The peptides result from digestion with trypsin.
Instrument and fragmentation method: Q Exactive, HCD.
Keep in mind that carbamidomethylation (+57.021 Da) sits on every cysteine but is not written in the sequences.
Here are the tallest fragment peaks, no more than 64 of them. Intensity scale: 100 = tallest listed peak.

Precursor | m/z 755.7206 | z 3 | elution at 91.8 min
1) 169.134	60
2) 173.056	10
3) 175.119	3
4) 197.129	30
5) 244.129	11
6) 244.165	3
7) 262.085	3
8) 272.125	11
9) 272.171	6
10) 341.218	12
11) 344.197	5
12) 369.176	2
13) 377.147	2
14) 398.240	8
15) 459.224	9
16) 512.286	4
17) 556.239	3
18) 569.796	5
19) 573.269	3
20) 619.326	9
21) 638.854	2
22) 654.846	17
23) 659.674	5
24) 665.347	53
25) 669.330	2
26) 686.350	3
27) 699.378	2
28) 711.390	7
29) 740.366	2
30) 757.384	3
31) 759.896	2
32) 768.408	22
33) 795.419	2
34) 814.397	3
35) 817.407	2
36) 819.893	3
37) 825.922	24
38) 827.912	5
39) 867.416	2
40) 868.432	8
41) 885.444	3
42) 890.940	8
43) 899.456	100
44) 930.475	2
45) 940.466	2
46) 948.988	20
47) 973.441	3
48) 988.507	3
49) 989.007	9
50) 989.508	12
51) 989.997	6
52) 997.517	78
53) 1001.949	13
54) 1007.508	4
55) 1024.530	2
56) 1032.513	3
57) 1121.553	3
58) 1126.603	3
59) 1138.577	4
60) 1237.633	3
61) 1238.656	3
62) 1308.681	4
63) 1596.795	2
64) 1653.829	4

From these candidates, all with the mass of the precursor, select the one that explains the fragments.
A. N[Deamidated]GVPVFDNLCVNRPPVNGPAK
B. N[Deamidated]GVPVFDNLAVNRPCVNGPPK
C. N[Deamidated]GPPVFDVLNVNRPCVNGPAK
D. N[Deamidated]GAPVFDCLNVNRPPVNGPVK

B. Matched fragment ions of the b and y series: 11 for A, 21 for B, 2 for C and 1 for D.

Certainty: 98%
Labelled peaks: int. VP-CO = 169.134; b(2) = 173.056; int. VP = 197.129; a(3) = 244.129; y(2) = 244.165; b(3) = 272.125; y(3) = 341.218; int. PVF = 344.197; b(4) = 369.176; int. FDN = 377.147; y(4) = 398.240; int. PVFD = 459.224; y(5) = 512.286; y(10)++ = 569.796; int. PVFDN = 573.269; y(11)++ = 619.326; y(12)++ = 654.846; y(18)+++ = 665.347; int. PVFDNL = 686.350; y(13)++ = 711.390; y(14)-NH3++ = 759.896; y(14)++ = 768.408; y(15)-NH3++ = 817.407; y(15)++ = 825.922; b(15)++ = 827.912; y(8) = 868.432; y(16)-NH3++ = 890.940; y(16)++ = 899.456; y(17)++ = 948.988; y(18)-H2O++ = 988.507; y(18)-NH3++ = 989.007; y(18)-NH3++ M+1 = 989.508; y(18)++ = 997.517; y(9)-NH3 = 1007.508; y(9) = 1024.530; y(10)-NH3 = 1121.553; y(10) = 1138.577; y(12) = 1308.681